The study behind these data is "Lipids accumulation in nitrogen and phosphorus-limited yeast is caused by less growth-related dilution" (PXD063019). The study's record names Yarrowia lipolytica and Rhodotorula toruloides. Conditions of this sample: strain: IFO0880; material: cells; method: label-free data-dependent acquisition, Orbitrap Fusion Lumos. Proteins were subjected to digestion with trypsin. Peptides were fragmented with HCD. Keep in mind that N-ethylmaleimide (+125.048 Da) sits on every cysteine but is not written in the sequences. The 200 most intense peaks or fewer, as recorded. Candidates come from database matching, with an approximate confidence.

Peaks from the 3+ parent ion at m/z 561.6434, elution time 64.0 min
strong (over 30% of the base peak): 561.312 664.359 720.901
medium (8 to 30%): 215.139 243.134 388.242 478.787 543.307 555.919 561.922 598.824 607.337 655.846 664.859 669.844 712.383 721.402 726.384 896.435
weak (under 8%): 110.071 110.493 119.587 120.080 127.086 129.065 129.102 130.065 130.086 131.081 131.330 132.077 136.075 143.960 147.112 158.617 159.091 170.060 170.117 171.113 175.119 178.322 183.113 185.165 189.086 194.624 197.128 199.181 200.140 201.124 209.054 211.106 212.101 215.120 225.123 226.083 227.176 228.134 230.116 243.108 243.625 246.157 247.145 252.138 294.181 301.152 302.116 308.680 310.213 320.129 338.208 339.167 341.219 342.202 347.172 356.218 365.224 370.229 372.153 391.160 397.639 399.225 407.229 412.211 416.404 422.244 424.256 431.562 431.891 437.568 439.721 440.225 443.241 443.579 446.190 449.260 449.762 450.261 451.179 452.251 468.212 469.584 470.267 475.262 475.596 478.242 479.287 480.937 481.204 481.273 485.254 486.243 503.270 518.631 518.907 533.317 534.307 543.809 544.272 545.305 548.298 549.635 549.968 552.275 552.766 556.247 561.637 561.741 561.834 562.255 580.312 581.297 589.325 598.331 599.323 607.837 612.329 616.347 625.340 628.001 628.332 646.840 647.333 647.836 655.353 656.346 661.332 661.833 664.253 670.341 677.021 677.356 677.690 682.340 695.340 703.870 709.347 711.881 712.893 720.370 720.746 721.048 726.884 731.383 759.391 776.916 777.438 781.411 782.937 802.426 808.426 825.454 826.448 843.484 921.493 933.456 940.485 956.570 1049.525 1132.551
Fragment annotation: 175.119 = y1, 388.242 = y3, 194.624 = y3²⁺, 503.270 = y4, 252.138 = y4²⁺, 616.347 = y5, 308.680 = y5²⁺, 365.224 = y6²⁺, 843.484 = y7, 422.244 = y7²⁺, 956.570 = y8, 478.787 = y8²⁺, 543.307 = y9²⁺, 607.337 = y10²⁺, 664.359 = y11²⁺, 443.241 = y11³⁺, 720.901 = y12²⁺, 480.937 = y12³⁺, 777.438 = y13²⁺, 518.631 = y13³⁺, 243.134 = b2, 356.218 = b3, 470.267 = b4, 370.229 = y3-H2O, 485.254 = y4-H2O, 486.243 = y4-NH3, 243.625 = y4-NH3²⁺, 534.307 = y9-H2O²⁺, 598.824 = y10-NH3²⁺, 655.353 = y11-H2O²⁺, 655.846 = y11-NH3²⁺, 712.383 = y12-NH3²⁺, 225.123 = b2-H2O, 338.208 = b3-H2O, 452.251 = b4-H2O, 580.312 = b5-H2O, 581.297 = b5-NH3, 709.347 = b6-H2O, 215.139 = a2, 199.181 = internal LI-CO, 200.140 = internal IN-CO, 227.176 = internal LI, 228.134 = internal IN, 243.108 = internal NQ, 341.219 = internal LIN, 342.202 = internal LID, 372.153 = internal NQE, 399.225 = internal LIDG, 443.579 = y11³⁺+i, 479.287 = y8²⁺+i, 481.273 = y12³⁺+i, 543.809 = y9²⁺+i, 599.323 = y10-NH3²⁺+i, 607.837 = y10²⁺+i, 656.346 = y11-NH3²⁺+i, 664.859 = y11²⁺+i, 721.402 = y12²⁺+i
Candidate sequences:
* ELINQELNLIDGRR, 0.99
PTMs: none
Formula: C71H123N23O24
Mass error: -1.6 ppm
Intensity explained: 61%
Cleavages seen: 12 of 13
Precursor neutral mass: 1681.908 Da
Residues the ladder does not order: G12-R13